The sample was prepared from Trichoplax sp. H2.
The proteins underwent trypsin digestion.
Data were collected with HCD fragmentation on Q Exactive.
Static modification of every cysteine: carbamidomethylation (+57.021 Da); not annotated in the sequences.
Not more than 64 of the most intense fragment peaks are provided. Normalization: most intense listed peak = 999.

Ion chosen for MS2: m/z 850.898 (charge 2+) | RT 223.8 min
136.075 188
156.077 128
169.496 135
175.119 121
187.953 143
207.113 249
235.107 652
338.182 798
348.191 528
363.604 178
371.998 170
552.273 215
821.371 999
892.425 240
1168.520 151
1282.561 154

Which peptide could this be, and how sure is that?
{"AYLANFEAPGDVDYR": 0.99}

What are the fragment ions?
imm(Y) = 136.075, y1 = 175.119, a2 = 207.113, b2 = 235.107, y2 = 338.182, b3 = 348.191, y4 = 552.273, y7 = 821.371, y8 = 892.425, y10 = 1168.520, y11 = 1282.561

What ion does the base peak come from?
The ion y7 gives the peak at m/z 821.371; it corresponds to the last 7 residues (PGDVDYR), charge 1+.

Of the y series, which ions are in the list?
y1, y2, y4, y7, y8, y10 and y11.